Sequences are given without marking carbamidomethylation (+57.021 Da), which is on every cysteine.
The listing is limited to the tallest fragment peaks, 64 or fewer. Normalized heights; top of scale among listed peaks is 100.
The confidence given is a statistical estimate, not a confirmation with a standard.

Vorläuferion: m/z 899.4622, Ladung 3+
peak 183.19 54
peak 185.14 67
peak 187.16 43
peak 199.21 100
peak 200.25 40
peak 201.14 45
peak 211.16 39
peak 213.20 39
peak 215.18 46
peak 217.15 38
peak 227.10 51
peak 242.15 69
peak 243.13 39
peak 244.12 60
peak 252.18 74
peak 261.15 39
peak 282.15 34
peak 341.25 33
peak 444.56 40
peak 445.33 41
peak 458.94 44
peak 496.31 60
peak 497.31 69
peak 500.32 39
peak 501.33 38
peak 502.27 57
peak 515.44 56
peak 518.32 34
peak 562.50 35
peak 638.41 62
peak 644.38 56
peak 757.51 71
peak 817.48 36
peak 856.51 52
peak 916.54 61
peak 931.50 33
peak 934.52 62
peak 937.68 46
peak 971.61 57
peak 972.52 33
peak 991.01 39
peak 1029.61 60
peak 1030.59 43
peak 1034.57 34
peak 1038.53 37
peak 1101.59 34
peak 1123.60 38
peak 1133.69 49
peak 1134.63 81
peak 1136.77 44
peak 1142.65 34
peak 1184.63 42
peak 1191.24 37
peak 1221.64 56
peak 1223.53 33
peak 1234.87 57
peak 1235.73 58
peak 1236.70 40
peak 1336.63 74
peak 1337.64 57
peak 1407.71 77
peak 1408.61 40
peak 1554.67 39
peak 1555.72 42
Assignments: y1 at 185.14; y2 at 282.15; y5 at 497.31; y6 at 644.38; y7 at 757.51; y8 at 856.51; y9 at 971.61; y10 at 1134.63; y11 at 1221.64; y12 at 1336.63; y13 at 1407.71; y14 at 1554.67; b7 at 817.48; b8 at 916.54; b8++ at 458.94; b9 at 1029.61; b9++ at 515.44; b10 at 1142.65; y9 13C at 972.52; b9 13C at 1030.59; y12 13C at 1337.64; y13 13C at 1408.61; y14 13C at 1555.72
Peptide call: HADK(+8.01)EDLVILFADSYDVLFASGPR(+10.01) (99%)
Modified residues: a heavy SILAC label on K4 and a heavy SILAC label on R24
Theoretical neutral mass: 2695.3612 Da
Error: +1.3 ppm
Share of listed intensity explained: 39%
Cleavages seen: 15 of 23
Precursor neutral mass: 2695.365 Da
Order not shown by the fragments: H1-L7, A20-G22

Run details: The sample was taken from Homo sapiens. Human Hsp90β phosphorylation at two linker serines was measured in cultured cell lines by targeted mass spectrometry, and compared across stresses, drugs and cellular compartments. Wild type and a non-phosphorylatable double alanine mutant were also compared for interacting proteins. The peptides were measured on Orbitrap Fusion. Fragments were measured at unit resolution, so match them within 0.5 m/z.